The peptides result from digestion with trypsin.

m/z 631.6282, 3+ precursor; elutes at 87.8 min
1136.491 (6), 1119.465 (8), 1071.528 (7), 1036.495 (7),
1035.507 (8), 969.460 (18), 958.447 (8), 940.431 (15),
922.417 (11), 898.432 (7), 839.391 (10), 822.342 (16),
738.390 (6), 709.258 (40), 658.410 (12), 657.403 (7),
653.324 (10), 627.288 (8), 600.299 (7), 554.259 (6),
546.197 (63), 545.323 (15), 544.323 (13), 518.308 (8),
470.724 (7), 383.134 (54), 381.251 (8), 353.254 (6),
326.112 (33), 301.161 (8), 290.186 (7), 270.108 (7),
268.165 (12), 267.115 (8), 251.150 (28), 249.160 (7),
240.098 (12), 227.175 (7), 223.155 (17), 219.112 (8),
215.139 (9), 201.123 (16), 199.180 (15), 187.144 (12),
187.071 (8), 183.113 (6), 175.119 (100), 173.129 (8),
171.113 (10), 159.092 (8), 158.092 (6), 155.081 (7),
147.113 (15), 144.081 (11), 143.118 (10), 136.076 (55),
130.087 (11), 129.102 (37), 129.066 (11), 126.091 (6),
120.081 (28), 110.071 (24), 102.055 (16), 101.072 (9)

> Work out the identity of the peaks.
- 101.072: imm(Q)
- 102.055: a1
- 136.076: imm(Y)
- 158.092: y1-NH3
- 175.119: y1
- 187.071: int. GE
- 187.144: int. TL-CO
- 199.180: int. LL-CO
- 215.139: int. TL
- 227.175: int. LL
- 240.098: b2-H2O
- 326.112: y2
- 383.134: y3
- 470.724: b9-H2O++
- 546.197: y4
- 554.259: b5-H2O
- 653.324: b6-H2O
- 709.258: y5
- 822.342: y6
- 839.391: b8-H2O
- 940.431: b9-H2O
- 958.447: b9
- 1071.528: b10

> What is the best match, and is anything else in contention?
EQGKEVGETLLYYGC[+47.9847]R
ID confidence: 0.90

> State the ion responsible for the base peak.
m/z 175.119 represents y1, namely the last residue (R), charge 1+.